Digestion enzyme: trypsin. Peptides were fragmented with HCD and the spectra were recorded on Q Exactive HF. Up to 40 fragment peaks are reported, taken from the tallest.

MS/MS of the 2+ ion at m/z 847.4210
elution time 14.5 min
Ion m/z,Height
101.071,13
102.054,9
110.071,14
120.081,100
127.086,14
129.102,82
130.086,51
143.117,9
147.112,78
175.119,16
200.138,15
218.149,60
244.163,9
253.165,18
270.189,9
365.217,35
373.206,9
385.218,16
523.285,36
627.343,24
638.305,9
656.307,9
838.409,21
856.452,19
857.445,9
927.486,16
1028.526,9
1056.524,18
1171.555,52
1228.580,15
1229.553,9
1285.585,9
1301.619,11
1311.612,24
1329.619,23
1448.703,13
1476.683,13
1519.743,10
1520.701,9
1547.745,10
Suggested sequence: LRDLETQAEDGTFAK
P(correct): 0.99
Modifications: none; Chemical formula: C72H116N20O27; Calculated monoisotopic mass: 1692.8319 Da; Share of listed intensity explained: 85%; Neutral mass: 1692.827 Da; Order taken from the database: L1-R2, L4-E5, T6-Q7
Explained peaks: 101.071 -> imm(Q), 102.054 -> imm(E), 120.081 -> imm(F), 129.102 -> y1-H2O, 130.086 -> y1-NH3, 147.112 -> y1, 200.138 -> y2-H2O, 218.149 -> y2, 253.165 -> b2-NH3, 270.189 -> b2, 365.217 -> y3, 385.218 -> b3, 523.285 -> y5, 627.343 -> b5, 638.305 -> y6, 656.307 -> b12-H2O²⁺, 856.452 -> b7, 927.486 -> b8, 1028.526 -> a9, 1056.524 -> b9, 1171.555 -> b10, 1228.580 -> b11, 1301.619 -> a12, 1311.612 -> b12-H2O, 1329.619 -> b12, 1448.703 -> a13, 1476.683 -> b13, 1547.745 -> b14